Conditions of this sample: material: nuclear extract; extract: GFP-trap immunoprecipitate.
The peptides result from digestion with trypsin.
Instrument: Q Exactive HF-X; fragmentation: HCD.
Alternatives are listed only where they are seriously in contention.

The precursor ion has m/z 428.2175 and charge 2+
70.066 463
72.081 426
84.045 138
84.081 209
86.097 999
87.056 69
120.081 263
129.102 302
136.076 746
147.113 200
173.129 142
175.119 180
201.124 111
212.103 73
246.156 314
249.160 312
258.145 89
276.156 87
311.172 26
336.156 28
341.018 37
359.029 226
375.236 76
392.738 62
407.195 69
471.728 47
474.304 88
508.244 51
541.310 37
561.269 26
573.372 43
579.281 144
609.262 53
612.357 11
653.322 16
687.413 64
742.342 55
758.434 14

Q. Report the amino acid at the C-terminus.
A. K, that is, lysine.

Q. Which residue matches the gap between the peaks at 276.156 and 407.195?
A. The spacing comes out at 131.039. That corresponds to methionine (M), residue mass 131.040.

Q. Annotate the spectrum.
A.
147.113,y1 +K
276.156,y2 +E
407.195,y3 +M
508.244,y4 +T
579.281,y5 +A
742.342,y6 +Y
129.102,y1-H2O
258.145,y2-H2O
561.269,y5-H2O
249.160,a2
336.156,internal YAT
84.045,Imm-E-H2O
84.081,Imm-K-NH3
86.097,Imm-L/I
136.076,Imm-Y

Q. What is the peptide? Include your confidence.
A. {"LYATMEK": "99%"}

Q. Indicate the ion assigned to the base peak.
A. The ion Imm-L/I accounts for m/z 86.097: the immonium ion of leucine or isoleucine.

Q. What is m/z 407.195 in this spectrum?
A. It is y3 at m/z 407.195: the last 3 residues (MEK), charge 1+.